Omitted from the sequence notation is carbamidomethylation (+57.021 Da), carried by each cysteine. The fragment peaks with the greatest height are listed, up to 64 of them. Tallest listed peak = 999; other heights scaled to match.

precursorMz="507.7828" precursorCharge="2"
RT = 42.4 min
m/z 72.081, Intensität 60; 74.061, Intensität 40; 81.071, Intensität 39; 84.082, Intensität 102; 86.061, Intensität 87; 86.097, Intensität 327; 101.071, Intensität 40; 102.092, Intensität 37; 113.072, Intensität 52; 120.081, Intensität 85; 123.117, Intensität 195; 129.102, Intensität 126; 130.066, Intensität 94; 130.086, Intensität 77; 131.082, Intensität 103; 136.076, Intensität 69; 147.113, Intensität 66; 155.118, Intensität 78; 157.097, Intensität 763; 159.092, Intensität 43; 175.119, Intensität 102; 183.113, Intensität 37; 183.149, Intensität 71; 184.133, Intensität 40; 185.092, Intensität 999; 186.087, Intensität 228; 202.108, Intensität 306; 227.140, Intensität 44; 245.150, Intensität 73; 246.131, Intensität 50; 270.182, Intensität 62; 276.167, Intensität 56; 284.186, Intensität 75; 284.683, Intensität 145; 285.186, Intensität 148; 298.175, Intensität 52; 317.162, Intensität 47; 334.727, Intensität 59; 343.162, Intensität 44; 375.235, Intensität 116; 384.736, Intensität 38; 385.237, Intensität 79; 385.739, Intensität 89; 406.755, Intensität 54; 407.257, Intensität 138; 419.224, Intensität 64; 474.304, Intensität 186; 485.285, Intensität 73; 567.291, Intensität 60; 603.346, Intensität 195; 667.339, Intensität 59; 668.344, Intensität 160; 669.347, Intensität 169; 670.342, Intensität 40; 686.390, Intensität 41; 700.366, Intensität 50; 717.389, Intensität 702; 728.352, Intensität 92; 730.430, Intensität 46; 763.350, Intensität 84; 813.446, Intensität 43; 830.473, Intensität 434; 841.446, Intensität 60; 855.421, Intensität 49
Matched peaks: 175.119 (y1 +R), 276.167 (y2 +T), 375.235 (y3 +V), 474.304 (y4 +V), 603.346 (y5 +E), 717.389 (y6 +N), 830.473 (y7 +I), 185.092 (b2 +(+26.02)-SA), 298.175 (b3 +I), 700.366 (y6-NH3), 813.446 (y7-NH3), 86.061 (a1), 157.097 (a2), 270.182 (a3), 343.162 (internal NEV), 72.081 (immonium V), 74.061 (immonium T), 86.097 (immonium L/I)
Candidates, best first:
1. (+26.02)-SAINEVVTR	0.70

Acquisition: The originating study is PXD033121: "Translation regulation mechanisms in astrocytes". Organism of origin: Mus musculus. Proteins were proteolysed with trypsin. The measurements used Q Exactive HF as the mass spectrometer and HCD for fragmentation.